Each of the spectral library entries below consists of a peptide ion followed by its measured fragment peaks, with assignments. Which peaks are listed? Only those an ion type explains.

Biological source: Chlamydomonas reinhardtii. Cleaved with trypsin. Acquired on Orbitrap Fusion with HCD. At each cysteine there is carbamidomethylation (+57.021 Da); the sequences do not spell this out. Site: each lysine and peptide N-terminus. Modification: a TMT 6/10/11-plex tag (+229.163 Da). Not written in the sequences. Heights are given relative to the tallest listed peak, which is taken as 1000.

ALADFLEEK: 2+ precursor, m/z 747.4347
120.081;18 = imm. F
230.171;624 = tag ion
273.213;155 = a1
300.156;18 = internal-LAD
301.207;469 = b1
376.276;363 = y1
386.297;102 = a2
414.292;389 = b2
457.335;31 = a3
485.330;253 = b3
505.320;354 = y2
600.357;1000 = b4
616.347;36 = y3-H2O
634.362;315 = y3
738.433;248 = prec-H2O++
860.511;294 = b6
894.516;807 = y5
961.563;27 = a7
989.553;324 = b7
992.522;25 = y6-NH3
1009.543;342 = y6
1080.580;424 = y7
1118.598;234 = b8
1193.665;340 = y8
Confidence: 99%

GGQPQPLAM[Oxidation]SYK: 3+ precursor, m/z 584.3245
183.149;189 = internal-PL-CO
211.144;103 = internal-PL
226.119;274 = internal-QP
230.171;95 = tag ion
282.182;105 = internal-PLA
344.210;49 = b2
376.276;253 = y1
429.219;28 = internal-PLAM[Oxidation]
444.277;118 = a3
455.244;78 = b3-NH3
472.272;1000 = b3
495.796;29 = y7-CH4SO++
518.791;26 = y7-H2O++
527.794;151 = y7++
539.340;211 = y2
569.324;32 = b4
608.363;42 = y3-H2O
626.372;422 = y3
669.389;188 = a5
697.384;872 = b5
709.409;262 = y4-CH4SO
773.408;198 = y4
780.447;357 = y5-CH4SO
844.444;258 = y5
879.524;31 = a7
890.494;29 = b7-NH3
893.531;63 = y6-CH4SO
907.518;84 = b7
957.525;35 = y6
978.563;49 = b8
990.583;209 = y7-CH4SO
1054.581;140 = y7
Confidence: 99%

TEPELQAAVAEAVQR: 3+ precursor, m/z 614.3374
101.071;57 = imm. Q
143.118;55 = internal-AV-CO
171.113;30 = internal-AV
175.119;70 = y1
200.103;27 = internal-QA
201.087;25 = internal-AE
230.170;36 = tag ion
242.150;121 = internal-LQ
271.141;20 = internal-QAA
272.123;16 = internal-AEA
286.152;31 = y2-NH3
303.178;31 = y2
371.195;18 = internal-ELQ
402.247;52 = y3
460.261;170 = b2
473.284;152 = y4
512.782;38 = y10-H2O++
557.315;31 = b3
584.317;17 = y5-H2O
602.326;250 = y5
658.361;59 = a4
668.348;27 = b4-H2O
673.364;632 = y6
686.357;1000 = b4
771.446;59 = a5
772.433;443 = y7
781.429;43 = b5-H2O
799.442;406 = b5
843.469;359 = y8
914.507;353 = y9
927.502;123 = b6
998.535;88 = b7
1025.534;40 = y10-NH3
1041.576;16 = a8
1042.560;68 = y10
1052.553;20 = b8-NH3
1069.574;104 = b8
Confidence: 99%

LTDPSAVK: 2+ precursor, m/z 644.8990
230.170;482 = tag ion
315.261;88 = a1
343.255;154 = b1
376.276;239 = y1
444.303;72 = b2
475.348;61 = y2
541.320;39 = b3-H2O
546.385;54 = y3
559.329;810 = b3
633.418;37 = y4
636.388;84 = prec-NH3++
712.455;36 = y5-H2O
730.468;1000 = y5
743.416;25 = b5
814.452;80 = b6
828.477;27 = y6-NH3
845.493;68 = y6
913.519;86 = b7
946.543;180 = y7
Confidence: 99%

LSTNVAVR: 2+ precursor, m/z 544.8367
112.087;52 = imm. R-NH3
143.118;39 = internal-VA-CO
158.093;136 = y1-NH3
171.114;51 = internal-VA
175.119;974 = y1
230.171;627 = tag ion
257.161;185 = y2-NH3
274.189;48 = y2
315.260;263 = a1
328.198;105 = y3-NH3
343.255;399 = b1
345.231;42 = y3
430.286;90 = b2
444.299;82 = y4
513.327;34 = b3-H2O
531.336;84 = b3
535.830;282 = prec-H2O++
536.320;240 = prec-NH3++
541.308;52 = y5-NH3
558.340;56 = y5
645.380;798 = b4
659.383;108 = y6
716.456;129 = a5
744.448;628 = b5
746.413;773 = y7
787.490;39 = a6
798.466;43 = b6-NH3
815.485;1000 = b6
914.546;445 = b7
Confidence: 99%

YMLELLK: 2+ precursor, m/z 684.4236
230.170;1000 = tag ion
365.238;165 = a1
376.276;892 = y1
393.234;509 = b1
489.361;574 = y2
496.279;118 = a2
524.273;454 = b2
602.444;502 = y3
609.361;76 = a3
637.354;370 = b3
675.417;144 = prec-H2O++
713.474;72 = y4-H2O
731.485;383 = y4
766.400;776 = b4
844.579;397 = y5
879.484;666 = b5
975.614;626 = y6
992.570;513 = b6
Confidence: 99%